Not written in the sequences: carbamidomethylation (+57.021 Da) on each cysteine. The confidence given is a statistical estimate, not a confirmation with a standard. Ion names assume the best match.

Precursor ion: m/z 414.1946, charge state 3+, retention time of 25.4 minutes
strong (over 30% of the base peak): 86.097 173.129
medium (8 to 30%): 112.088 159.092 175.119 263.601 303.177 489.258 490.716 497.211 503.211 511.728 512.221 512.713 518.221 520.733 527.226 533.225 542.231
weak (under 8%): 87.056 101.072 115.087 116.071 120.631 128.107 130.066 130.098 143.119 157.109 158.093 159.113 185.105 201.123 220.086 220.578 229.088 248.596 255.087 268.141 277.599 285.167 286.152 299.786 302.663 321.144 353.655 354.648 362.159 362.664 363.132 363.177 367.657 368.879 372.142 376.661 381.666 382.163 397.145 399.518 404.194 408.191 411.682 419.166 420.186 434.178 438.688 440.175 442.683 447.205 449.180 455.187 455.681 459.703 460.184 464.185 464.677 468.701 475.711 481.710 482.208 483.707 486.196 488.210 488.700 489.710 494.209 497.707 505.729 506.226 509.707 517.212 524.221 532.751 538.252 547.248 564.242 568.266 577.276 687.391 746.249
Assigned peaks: y1 +R (175.119), y2 +Q (303.177), y3 +W (489.258), y5^2 +SE[+37.9559] (372.142), y8^2 +VPT (520.733), y9^2 +S (564.242), b2 +LS (201.123), y1-18 (157.109), y1-17 (158.093), y2-18 (285.167), y2-17 (286.152), y8-18^2 (511.728), y8-17^2 (512.221), a2 (173.129), parent-18^3 (408.191), imm(L/I) (86.097), imm(Q) (101.072), imm(R-17) (112.088), imm(W) (159.092)
Peptide call: LSVPTSEWQR, carrying a potassium ion in place of a proton (+37.956 Da) at an undetermined site
Probability: 90%
Alternatives: n/a
Observed mass: 1239.562 Da

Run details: The material is from Plasmodium falciparum 3D7. Proteins were subjected to digestion with trypsin. Instrument: Q Exactive HF (fragmentation by HCD).